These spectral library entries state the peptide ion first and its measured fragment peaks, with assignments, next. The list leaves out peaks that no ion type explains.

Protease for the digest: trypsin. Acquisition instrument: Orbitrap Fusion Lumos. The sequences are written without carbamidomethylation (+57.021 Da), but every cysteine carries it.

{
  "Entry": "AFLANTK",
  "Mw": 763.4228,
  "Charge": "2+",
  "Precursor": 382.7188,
  "mzs": [84.0806, 86.0962, 120.0808, 129.1022, 130.0862, 147.1129, 185.1283, 191.1179, 219.1129, 248.1605, 299.1717, 345.1774, 362.2034, 433.2405, 546.3243],
  "intensities": [247, 499, 999, 532, 234, 328, 77, 620, 121, 259, 74, 102, 189, 353, 405],
  "label": ["immonium K-NH3", "immonium L/I", "immonium F", "y(1)-H2O", "y(1)-NH3", "y(1)", "int. LA", "a(2)", "b(2)", "y(2)", "int. LAN", "y(3)-NH3", "y(3)", "y(4)", "y(5)"]
}
P(correct): 99%

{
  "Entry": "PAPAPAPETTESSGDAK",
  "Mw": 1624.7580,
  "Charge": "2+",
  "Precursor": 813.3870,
  "mzs": [141.1023, 147.1128, 169.0972, 199.1077, 218.1503, 227.1031, 240.1347, 266.1504, 309.1930, 328.1513, 337.1880, 390.1992, 477.2310, 558.2414, 564.2637, 596.7698, 693.3080, 794.3539, 895.4014, 1024.4448, 1103.4932, 1121.5009, 1192.5391, 1271.5802, 1289.5881, 1360.6272, 1457.6725],
  "intensities": [223, 25, 404, 35, 81, 66, 51, 157, 61, 44, 149, 26, 59, 31, 117, 27, 61, 112, 228, 97, 144, 999, 109, 28, 449, 76, 41],
  "label": ["a(2)", "y(1)", "b(2)", "int. PE-CO", "y(2)", "int. PE", "int. APA", "b(3)", "a(4)", "int. PET", "b(4)", "y(4)", "y(5)", "int. PETTE", "y(6)", "y(12)^2+", "y(7)", "y(8)", "y(9)", "y(10)", "y(11)-H2O", "y(11)", "y(12)", "y(13)-H2O", "y(13)", "y(14)", "y(15)"]
}
P(correct): 99%

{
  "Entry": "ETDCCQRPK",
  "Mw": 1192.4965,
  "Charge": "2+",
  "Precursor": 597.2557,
  "mzs": [129.1022, 133.0425, 147.1124, 203.1027, 213.0869, 226.1534, 244.1652, 328.1133, 400.2658, 416.1837, 445.1951, 488.1469, 511.3016, 528.3247, 605.2291, 671.3265, 688.3538, 831.3566, 848.3844, 932.3292, 946.3899, 950.3394, 963.4109, 1046.4475, 1047.4006, 1064.4622],
  "intensities": [117, 92, 77, 90, 108, 46, 240, 82, 247, 73, 43, 44, 56, 234, 64, 158, 432, 68, 920, 96, 74, 128, 999, 46, 65, 450],
  "label": ["y(1)-H2O", "immonium C(cam)", "y(1)", "a(2)", "b(2)-H2O", "y(2)-H2O", "y(2)", "b(3)-H2O", "y(3)", "y(6)-NH3^2+", "int. CQR", "b(4)-H2O", "y(4)-NH3", "y(4)", "int. CCQR", "y(5)-NH3", "y(5)", "y(6)-NH3", "y(6)", "b(7)-H2O", "y(7)-NH3", "b(7)", "y(7)", "y(8)-H2O", "b(8)", "y(8)"]
}
P(correct): 99%